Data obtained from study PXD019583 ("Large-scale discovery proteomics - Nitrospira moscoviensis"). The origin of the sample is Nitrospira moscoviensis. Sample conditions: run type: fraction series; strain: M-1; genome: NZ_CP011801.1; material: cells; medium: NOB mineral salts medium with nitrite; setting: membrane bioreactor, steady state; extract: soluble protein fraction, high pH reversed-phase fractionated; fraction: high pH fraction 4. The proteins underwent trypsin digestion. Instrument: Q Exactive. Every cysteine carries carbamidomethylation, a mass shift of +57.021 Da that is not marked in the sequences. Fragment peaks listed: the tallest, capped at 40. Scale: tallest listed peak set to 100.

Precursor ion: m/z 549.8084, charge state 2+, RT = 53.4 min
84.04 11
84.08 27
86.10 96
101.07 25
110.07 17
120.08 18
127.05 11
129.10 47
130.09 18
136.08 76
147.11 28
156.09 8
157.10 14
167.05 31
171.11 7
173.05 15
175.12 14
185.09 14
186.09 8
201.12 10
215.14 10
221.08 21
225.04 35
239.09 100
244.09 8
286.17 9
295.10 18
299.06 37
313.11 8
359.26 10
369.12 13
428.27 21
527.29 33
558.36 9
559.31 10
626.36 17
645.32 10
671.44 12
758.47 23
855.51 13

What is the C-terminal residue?
Lysine, written K.

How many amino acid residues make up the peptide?
Length: 11 residues.

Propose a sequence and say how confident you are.
GDAPSLAQVLK
Conf.: 99%

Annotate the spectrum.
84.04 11 imm. Q-NH3
84.08 27 imm. K-NH3
86.10 96 imm. L/I
101.07 25 imm. Q
110.07 17 unassigned
120.08 18 unassigned
127.05 11 unassigned
129.10 47 y1-H2O
130.09 18 y1-NH3
136.08 76 unassigned
147.11 28 y1
156.09 8 unassigned
157.10 14 unassigned
167.05 31 unassigned
171.11 7 unassigned
173.05 15 b2
175.12 14 unassigned
185.09 14 unassigned
186.09 8 unassigned
201.12 10 unassigned
215.14 10 unassigned
221.08 21 unassigned
225.04 35 unassigned
239.09 100 unassigned
244.09 8 b3
286.17 9 unassigned
295.10 18 unassigned
299.06 37 unassigned
313.11 8 unassigned
359.26 10 y3
369.12 13 unassigned
428.27 21 y8 2+
527.29 33 unassigned
558.36 9 y5
559.31 10 unassigned
626.36 17 unassigned
645.32 10 unassigned
671.44 12 y6
758.47 23 y7
855.51 13 unassigned